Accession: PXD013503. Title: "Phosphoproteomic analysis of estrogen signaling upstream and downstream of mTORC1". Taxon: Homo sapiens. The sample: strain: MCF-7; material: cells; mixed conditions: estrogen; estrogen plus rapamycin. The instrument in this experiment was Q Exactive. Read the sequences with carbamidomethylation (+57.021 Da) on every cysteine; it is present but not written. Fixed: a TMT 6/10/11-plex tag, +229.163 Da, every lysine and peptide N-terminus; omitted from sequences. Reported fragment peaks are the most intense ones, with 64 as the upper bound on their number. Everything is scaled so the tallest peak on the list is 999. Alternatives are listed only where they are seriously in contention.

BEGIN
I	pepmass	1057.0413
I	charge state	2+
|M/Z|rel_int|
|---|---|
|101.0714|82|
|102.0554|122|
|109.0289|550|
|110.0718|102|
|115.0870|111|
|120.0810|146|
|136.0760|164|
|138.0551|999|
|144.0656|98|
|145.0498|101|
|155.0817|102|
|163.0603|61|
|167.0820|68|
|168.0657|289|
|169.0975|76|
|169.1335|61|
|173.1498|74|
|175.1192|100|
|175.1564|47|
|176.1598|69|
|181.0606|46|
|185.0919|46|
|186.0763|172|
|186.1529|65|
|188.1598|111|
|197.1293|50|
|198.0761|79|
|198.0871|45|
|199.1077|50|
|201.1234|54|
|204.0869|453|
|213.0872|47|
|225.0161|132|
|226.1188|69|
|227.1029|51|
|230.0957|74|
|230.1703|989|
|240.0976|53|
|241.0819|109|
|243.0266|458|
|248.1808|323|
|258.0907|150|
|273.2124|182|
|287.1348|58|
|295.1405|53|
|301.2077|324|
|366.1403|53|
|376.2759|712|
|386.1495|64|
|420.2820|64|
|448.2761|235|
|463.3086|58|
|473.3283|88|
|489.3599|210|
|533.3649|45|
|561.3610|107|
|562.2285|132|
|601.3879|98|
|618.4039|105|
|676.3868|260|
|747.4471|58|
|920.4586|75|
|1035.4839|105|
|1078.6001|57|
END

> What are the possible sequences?
AFLDEDDMSLEEIK
Confidence: near certain, 99%

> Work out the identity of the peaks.
* 230.1703 = tag ion
* 376.2759 = y(1)
* 301.2077 = b(1)
* 676.3868 = b(4)
* 448.2761 = b(2)
* 489.3599 = y(2)
* 273.2124 = a(1)
* 120.0810 = imm F
* 102.0554 = imm E
* 561.3610 = b(3)
* 618.4039 = y(3)
* 1035.4839 = b(7)
* 920.4586 = b(6)
* 420.2820 = a(2)
* 747.4471 = y(4)
* 1078.6001 = y(7)
* 533.3649 = a(3)